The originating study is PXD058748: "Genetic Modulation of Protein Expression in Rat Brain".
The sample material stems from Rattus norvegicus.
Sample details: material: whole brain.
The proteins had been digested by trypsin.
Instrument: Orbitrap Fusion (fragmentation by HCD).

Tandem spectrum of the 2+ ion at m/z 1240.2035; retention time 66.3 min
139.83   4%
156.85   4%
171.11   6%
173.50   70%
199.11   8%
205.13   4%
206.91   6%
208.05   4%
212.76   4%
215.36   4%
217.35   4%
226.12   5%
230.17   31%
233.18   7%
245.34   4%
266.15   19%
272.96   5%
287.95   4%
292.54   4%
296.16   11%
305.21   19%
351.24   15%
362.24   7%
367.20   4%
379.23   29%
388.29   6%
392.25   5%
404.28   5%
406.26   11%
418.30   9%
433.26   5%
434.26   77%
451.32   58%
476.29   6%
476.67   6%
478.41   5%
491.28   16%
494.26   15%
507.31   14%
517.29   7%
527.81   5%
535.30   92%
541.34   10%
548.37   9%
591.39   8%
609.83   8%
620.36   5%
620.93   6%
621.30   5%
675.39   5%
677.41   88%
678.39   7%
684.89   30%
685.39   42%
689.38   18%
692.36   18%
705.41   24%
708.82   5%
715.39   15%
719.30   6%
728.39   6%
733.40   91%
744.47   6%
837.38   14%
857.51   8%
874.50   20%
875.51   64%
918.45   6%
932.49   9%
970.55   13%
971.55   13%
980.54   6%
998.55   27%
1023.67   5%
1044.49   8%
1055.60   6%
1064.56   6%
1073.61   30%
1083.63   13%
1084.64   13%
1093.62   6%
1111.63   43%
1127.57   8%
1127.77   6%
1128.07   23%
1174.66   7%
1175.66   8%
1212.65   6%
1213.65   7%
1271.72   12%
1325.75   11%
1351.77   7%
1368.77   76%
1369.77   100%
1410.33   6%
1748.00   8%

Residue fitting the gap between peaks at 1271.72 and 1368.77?
It works out to 97.05, which fits proline (P) (residue mass 97.05).

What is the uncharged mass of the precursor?
2478.392 Da [(m/z − 1.00728) × 2].

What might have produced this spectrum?
(tmtpro)-ETPTPPALPPTPTPTPEK(tmtpro)
Confidence in the match: near certain

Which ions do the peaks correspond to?
451.32 -> y1 | 677.41 -> y3 | 875.51 -> y5 | 1073.61 -> y7 | 1174.66 -> y8 | 1271.72 -> y9 | 1368.77 -> y10 | 684.89 -> y10(2+) | 434.26 -> b1 | 535.30 -> b2 | 733.40 -> b4 | 998.55 -> b7 | 1111.63 -> b8 | 857.51 -> y5-H2O | 1055.60 -> y7-H2O | 517.29 -> b2-H2O | 715.39 -> b4-H2O | 980.54 -> b7-H2O | 1093.62 -> b8-H2O | 406.26 -> a1 | 507.31 -> a2 | 705.41 -> a4 | 970.55 -> a7 | 1083.63 -> a8 | 171.11 -> int TP-CO | 199.11 -> int TP | 266.15 -> int PPA | 296.16 -> int PTP | 367.20 -> int TPPA | 379.23 -> int PPAL | 476.29 -> int PPALP | 494.26 -> int PPTPT | 305.21 -> whole tag | 685.39 -> y10(2+)+i | 971.55 -> a7+i | 1084.64 -> a8+i | 1175.66 -> y8+i | 1369.77 -> y10+i